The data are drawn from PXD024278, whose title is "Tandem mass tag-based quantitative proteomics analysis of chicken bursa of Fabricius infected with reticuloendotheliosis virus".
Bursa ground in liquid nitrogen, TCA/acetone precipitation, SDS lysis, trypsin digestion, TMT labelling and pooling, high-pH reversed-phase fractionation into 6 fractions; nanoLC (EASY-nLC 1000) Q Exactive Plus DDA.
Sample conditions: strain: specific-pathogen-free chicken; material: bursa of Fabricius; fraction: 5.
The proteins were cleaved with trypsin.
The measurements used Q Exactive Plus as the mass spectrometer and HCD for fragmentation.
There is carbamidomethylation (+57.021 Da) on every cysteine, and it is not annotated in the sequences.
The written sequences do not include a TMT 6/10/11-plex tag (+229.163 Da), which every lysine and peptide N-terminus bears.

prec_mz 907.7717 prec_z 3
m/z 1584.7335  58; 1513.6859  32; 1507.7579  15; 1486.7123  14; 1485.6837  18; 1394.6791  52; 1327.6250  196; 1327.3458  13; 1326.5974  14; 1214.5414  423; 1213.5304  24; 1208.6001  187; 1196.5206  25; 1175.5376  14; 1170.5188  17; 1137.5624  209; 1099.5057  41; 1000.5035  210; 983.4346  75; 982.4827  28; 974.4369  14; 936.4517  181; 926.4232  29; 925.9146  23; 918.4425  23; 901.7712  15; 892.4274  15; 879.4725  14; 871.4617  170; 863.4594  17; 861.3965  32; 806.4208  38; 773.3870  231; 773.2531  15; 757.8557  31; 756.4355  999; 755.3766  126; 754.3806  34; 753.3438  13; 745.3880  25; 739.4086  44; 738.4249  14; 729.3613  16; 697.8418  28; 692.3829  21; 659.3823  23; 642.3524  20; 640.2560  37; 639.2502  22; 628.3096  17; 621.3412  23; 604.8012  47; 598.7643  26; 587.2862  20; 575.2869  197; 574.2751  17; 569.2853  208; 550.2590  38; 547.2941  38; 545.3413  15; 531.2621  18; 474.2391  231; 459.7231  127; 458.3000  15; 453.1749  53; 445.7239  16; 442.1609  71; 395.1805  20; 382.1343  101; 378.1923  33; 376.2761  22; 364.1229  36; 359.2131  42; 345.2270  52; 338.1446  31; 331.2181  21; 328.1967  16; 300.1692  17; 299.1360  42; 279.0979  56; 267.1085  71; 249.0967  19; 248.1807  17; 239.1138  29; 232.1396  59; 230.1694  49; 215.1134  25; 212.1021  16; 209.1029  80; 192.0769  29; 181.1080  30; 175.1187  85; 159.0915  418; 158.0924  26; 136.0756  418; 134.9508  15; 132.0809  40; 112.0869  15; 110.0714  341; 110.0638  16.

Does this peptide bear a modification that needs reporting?
No, nothing to report.

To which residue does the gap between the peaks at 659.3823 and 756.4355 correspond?
Here the gap is 97.0532, a match for proline (P) with its residue mass of 97.0528.

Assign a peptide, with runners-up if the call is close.
#1 EDTPTYYDLWAHEDPNSILGR, 0.99

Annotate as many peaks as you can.
mz,ion
110.07,H immonium
112.09,R-17 immonium
136.08,Y immonium
158.09,y1-17
159.09,W immonium
175.12,y1
181.11,internal AH-28
209.10,internal AH
212.10,internal PN
215.11,y2-17
230.17,tag ion
232.14,y2
239.11,internal HE-28
249.10,internal HE-18
267.11,internal HE
279.10,internal YD
299.14,internal PNS
300.17,internal LW
328.20,y3-17
331.22,a1
338.14,internal AHE
345.23,y3
359.21,b1
364.12,internal HED-18
382.13,internal HED
395.18,internal WAH
442.16,internal YYD
453.17,internal AHED
474.24,b2
545.34,y5
547.29,a3
569.29,y10(2+)
575.29,b3
604.80,y11(2+)
640.26,internal PTYYD
642.35,y6-17
659.38,y6
697.84,y12(2+)
738.42,y7-18
739.41,y7-17
745.39,y13-18(2+)
753.34,internal PTYYDL
754.38,y13(2+)
755.38,b5-18
756.44,y7
773.39,b5
861.40,b12(2+)
871.46,y8
901.77,precursor-18(3+)
918.44,b6-18
925.91,b13(2+)
926.42,b13(2+) 13C
936.45,b6
974.44,b14-18(2+)
982.48,y9-18
983.43,b14(2+)
1000.50,y9
1099.51,b7
1137.56,y10
1196.52,b8-18
1208.60,y11
1214.54,b8
1327.63,b9
1394.68,y12
1507.76,y13
1513.69,b10
1584.73,b11

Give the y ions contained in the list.
y1, y2, y3, y5, y6, y7, y8, y9, y10, y11, y12 and y13.

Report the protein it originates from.
Ribosome biogenesis protein BOP1 (BOP1, A0A8V0XXH1), residues 355 to 375.

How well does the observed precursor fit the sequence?
With a calculated m/z of 907.7713, the error comes to +0.4 ppm.